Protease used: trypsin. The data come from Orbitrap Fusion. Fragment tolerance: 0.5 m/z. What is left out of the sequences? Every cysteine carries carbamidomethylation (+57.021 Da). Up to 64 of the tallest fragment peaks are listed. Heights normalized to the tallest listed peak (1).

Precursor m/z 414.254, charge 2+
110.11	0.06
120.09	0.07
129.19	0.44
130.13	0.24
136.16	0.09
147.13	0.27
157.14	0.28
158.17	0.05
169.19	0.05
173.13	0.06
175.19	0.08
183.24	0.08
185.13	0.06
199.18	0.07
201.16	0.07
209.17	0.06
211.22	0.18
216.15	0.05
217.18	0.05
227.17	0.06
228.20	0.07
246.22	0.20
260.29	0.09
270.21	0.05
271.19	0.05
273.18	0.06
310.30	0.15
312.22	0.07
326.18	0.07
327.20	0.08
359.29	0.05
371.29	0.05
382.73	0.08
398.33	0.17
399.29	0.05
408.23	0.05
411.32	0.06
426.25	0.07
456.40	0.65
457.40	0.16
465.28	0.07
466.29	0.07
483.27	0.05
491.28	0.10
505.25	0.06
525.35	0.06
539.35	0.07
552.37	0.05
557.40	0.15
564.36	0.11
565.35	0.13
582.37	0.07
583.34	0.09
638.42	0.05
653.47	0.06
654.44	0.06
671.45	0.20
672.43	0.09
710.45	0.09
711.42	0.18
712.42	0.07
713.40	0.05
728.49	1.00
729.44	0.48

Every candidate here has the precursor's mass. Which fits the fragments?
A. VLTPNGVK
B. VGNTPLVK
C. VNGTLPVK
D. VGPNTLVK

Selected: B, VGNTPLVK. Count the b and y ions that match: 7 for A, 11 for B, 8 for C and 7 for D.

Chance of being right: 0.99
Marked peaks: 147.13 is y1+, 246.22 is y2+, 359.29 is y3+, 456.40 is y4+, 557.40 is y5+, 671.45 is y6+, 728.49 is y7+, 157.14 is b2+, 271.19 is b3+, 582.37 is b6+, 228.20 is y2-H2O+, 539.35 is y5-H2O+, 710.45 is y7-H2O+, 711.42 is y7-NH3+, 564.36 is b6-H2O+, 565.35 is b6-NH3+, 129.19 is a2+, 457.40 is y4+ 13C, 672.43 is y6+ 13C, 712.42 is y7-NH3+ 13C, 729.44 is y7+ 13C